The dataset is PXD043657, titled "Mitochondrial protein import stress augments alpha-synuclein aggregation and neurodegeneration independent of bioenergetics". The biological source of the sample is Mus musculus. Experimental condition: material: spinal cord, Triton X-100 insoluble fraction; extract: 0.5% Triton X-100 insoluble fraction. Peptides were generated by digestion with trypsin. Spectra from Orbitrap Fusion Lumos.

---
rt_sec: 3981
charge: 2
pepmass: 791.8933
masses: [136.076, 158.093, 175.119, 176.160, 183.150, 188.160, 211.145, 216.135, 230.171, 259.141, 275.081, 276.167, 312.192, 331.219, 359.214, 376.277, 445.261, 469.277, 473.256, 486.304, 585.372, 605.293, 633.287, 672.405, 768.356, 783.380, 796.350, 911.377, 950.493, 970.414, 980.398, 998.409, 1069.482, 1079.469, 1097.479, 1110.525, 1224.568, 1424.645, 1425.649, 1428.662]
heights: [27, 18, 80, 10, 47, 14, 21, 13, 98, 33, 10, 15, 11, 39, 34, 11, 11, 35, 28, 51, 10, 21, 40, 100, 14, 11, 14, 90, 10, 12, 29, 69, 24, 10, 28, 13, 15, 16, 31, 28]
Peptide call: [TMT6plex]-ENC[Carbamidomethyl]YDSVPITR (confident, 99%)
Modifications: a TMT 6/10/11-plex tag on the N-terminus and carbamidomethylation on C3
Formula: C64[13C]4H108N17[15N]O23S
Explained intensity: 90%
Backbone bonds with an ion: 9 of 10
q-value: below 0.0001
Measured neutral mass: 1581.772 Da
Residues whose order the peaks leave open: P8-I9
Ion assignments: 136.076 = Y immonium, 158.093 = y1-17, 175.119 = y1, 183.150 = int(PI-28), 211.145 = int(PI), 230.171 = tag ion, 259.141 = y2-17, 275.081 = int(NC[Carbamidomethyl]), 276.167 = y2, 312.192 = int(PIT), 331.219 = a1, 359.214 = b1, 445.261 = a2, 469.277 = y4-17, 473.256 = b2, 486.304 = y4, 585.372 = y5, 605.293 = a3, 633.287 = b3, 672.405 = y6, 768.356 = a4, 783.380 = p-17^2, 796.350 = b4, 911.377 = b5, 950.493 = y8, 970.414 = a6, 980.398 = b6-18, 998.409 = b6, 1069.482 = a7, 1079.469 = b7-18, 1097.479 = b7, 1110.525 = y9, 1224.568 = y10